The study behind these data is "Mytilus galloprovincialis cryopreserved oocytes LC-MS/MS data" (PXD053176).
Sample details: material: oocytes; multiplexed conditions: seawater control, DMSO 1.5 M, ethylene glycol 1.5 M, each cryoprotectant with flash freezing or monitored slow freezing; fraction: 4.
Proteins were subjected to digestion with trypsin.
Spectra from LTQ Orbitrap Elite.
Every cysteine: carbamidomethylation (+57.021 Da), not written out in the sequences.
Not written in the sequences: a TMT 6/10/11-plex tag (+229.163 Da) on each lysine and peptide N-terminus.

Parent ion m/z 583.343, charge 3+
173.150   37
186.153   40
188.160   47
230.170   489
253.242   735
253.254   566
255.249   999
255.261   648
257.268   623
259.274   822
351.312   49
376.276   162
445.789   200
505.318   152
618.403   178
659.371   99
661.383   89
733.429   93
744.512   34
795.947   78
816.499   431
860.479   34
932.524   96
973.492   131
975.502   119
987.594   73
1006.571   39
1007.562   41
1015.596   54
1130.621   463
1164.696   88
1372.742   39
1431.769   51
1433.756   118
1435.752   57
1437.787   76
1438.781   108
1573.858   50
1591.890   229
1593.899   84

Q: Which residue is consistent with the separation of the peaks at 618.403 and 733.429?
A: gap=115.026; residue=aspartate (D); residue mass=115.027

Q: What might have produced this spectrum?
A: GKGDAQDIEK (high, 99%)

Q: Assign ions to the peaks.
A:
- 230.170: intact tag
- 1130.621: b7
- 816.499: b4
- 618.403: y3
- 376.276: y1
- 505.318: y2
- 932.524: y6
- 733.429: y4
- 987.594: a6
- 1015.596: b6
- 1372.742: b9

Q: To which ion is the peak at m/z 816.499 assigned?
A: Identity of m/z 816.499: b4 - the first 4 residues (GKGD), charge 1+.